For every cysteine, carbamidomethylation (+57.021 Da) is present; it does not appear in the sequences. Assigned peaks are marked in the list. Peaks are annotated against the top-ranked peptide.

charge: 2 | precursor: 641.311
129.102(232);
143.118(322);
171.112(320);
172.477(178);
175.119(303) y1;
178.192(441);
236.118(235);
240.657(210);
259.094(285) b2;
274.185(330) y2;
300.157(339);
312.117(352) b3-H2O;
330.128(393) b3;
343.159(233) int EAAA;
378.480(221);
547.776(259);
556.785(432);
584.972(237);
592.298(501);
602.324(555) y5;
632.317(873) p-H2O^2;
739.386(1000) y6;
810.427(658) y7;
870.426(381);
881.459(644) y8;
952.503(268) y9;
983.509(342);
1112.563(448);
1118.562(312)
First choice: EEAAAAHAQEVR
Confidence: 99%
Chemical formula: C52H84N18O20
Intensity explained: 52%
Cleavages seen: 8 of 11
Neutral mass: 1280.607 Da
Residues whose order the peaks leave open: A8-E10

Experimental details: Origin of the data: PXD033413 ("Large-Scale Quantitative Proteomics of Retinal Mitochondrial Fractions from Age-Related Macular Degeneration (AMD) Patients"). The sample was sourced from Homo sapiens. Enzymatic digestion was performed using trypsin. MS instrument: Orbitrap Fusion Lumos.